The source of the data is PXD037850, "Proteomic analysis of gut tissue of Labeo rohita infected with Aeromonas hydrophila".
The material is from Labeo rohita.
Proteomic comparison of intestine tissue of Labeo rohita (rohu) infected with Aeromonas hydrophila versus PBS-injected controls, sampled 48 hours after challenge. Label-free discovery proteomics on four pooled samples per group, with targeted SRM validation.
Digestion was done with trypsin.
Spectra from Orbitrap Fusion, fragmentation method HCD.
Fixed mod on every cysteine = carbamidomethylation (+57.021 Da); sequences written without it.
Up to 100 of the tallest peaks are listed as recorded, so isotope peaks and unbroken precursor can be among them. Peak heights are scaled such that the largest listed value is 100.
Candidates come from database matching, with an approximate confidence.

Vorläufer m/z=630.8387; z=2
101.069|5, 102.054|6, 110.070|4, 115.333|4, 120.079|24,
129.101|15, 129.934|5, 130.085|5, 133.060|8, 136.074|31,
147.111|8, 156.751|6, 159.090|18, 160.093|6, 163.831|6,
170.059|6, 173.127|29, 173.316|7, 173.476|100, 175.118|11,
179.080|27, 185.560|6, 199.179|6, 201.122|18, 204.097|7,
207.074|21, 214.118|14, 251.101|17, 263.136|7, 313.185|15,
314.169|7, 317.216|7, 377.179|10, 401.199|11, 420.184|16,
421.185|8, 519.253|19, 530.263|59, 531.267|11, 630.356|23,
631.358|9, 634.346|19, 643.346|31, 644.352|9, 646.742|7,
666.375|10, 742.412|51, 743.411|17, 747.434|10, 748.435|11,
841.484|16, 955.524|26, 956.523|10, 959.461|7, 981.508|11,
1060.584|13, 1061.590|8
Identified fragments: imm(Y) (136.074) | y1 (175.118) | a1 (179.080) | b1 (207.074) | int VNV (313.185) | b3 (420.184) | b3 isotope (421.185) | b4 (519.253) | y5 (530.263) | y5 isotope (531.267) | y6 (643.346) | y6 isotope (644.352) | y7 (742.412) | y7 isotope (743.411) | y8 (841.484) | y9 (955.524) | y9 isotope (956.523)
Call: [Carbamyl]-YVNVVIPGSNR 90%
Elemental formula: C55H89N17O17 | Precursor error: +0.5 ppm | Explained intensity: 43% | Cleavages seen: 7 of 10 | Source protein: Fucolectin tachylectin-4 pentraxin-1 domain-containing protein (ROHU_025076, A0A498MNV1) | Precursor neutral mass: 1259.663 Da